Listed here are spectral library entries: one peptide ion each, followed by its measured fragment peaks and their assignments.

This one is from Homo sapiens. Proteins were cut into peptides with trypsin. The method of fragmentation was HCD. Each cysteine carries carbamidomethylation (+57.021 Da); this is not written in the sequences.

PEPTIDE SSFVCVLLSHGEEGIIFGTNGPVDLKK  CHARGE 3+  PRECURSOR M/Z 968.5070
110.07 | 12% = imm H
120.08 | 100% = imm F
129.10 | 22% = y1-H2O
133.13 | 9%
147.11 | 13% = y1
233.16 | 9% = internal-IF-CO
260.11 | 12% = internal-VC
261.16 | 10% = internal-IF
275.21 | 12% = y2
304.13 | 61% = b3-H2O
322.14 | 47% = b3
388.29 | 20% = y3
393.21 | 11% = a4
421.21 | 22% = b4
503.32 | 14% = y4
514.79 | 12% = y10++
581.24 | 11% = b5
588.33 | 27% = y11++
589.32 | 9%
644.87 | 16% = y12++
680.31 | 14% = b6
699.44 | 14% = y6
751.85 | 32% = b14++
756.46 | 28% = y7
779.90 | 9%
780.41 | 11%
780.91 | 15%
782.91 | 28%
793.39 | 9% = b7
794.40 | 16%
808.40 | 10% = b15++
823.39 | 16%
861.79 | 9%
870.50 | 23% = y8
887.47 | 11% = y17++
919.47 | 12%
936.48 | 11%
955.01 | 11%
956.01 | 16% = y18++
971.55 | 17% = y9
999.52 | 21% = y19++
1000.02 | 32% = y19++ isotope
1028.57 | 79% = y10
1056.06 | 20% = y20++
1056.56 | 30% = y20++ isotope
1057.58 | 9%
1082.50 | 13%
1112.61 | 28% = y21++
1157.63 | 9% = y11-H2O
1158.62 | 13% = y11-NH3
1162.14 | 14% = y22++
1162.64 | 30% = y22++ isotope
1175.64 | 87% = y11
1233.65 | 11% = y23-NH3++
1234.64 | 10%
1242.16 | 38% = y23++
1242.66 | 64% = y23++ isotope
1288.73 | 34% = y12
1291.70 | 14% = y24++
1316.62 | 9% = b12
1445.68 | 9% = b13
1502.70 | 35% = b14
1615.78 | 31% = b15
1728.87 | 15% = b16
How sure: very strong

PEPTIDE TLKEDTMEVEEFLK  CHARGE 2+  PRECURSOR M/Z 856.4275
120.08 | 25% = imm F
129.10 | 100% = y1-H2O
130.09 | 13% = y1-NH3
133.04 | 3%
136.08 | 20%
147.11 | 26% = y1
169.13 | 3%
175.12 | 3%
187.14 | 51% = a2
201.12 | 9% = internal-EV-CO
203.12 | 8%
215.14 | 17% = b2
226.12 | 3%
229.12 | 8% = internal-EV
240.13 | 8% = internal-KE-H2O
242.19 | 7% = y2-H2O
251.12 | 12%
258.14 | 5% = internal-KE
259.09 | 6% = internal-EE
260.20 | 18% = y2
261.16 | 3%
275.12 | 8%
279.12 | 7%
288.13 | 3%
343.23 | 11% = b3
358.21 | 5%
367.13 | 3%
373.17 | 9% = internal-KED
407.26 | 19% = y3
454.26 | 7% = b4-H2O
465.18 | 6%
472.28 | 26% = b4
536.31 | 12% = y4
587.30 | 14% = b5
590.78 | 6%
640.32 | 3%
665.35 | 16% = y5
734.30 | 6%
740.35 | 5% = y12-H2O++
740.85 | 6% = y12-NH3++
749.36 | 97% = y12++
764.42 | 13% = y6
789.39 | 22%
799.44 | 6%
805.90 | 7% = y13++
819.39 | 7% = b7
839.41 | 3%
847.42 | 9% = p-H2O++
893.47 | 11%
904.41 | 3%
948.43 | 8% = b8
1024.50 | 17% = y8
1091.46 | 3%
1125.55 | 23% = y9
1132.53 | 8%
1176.55 | 5%
1180.52 | 5%
1238.51 | 3%
1240.57 | 43% = y10
1305.58 | 8% = b11
1351.60 | 13% = y11-H2O
1369.62 | 57% = y11
1452.66 | 7% = b12
1497.71 | 21% = y12
How sure: very strong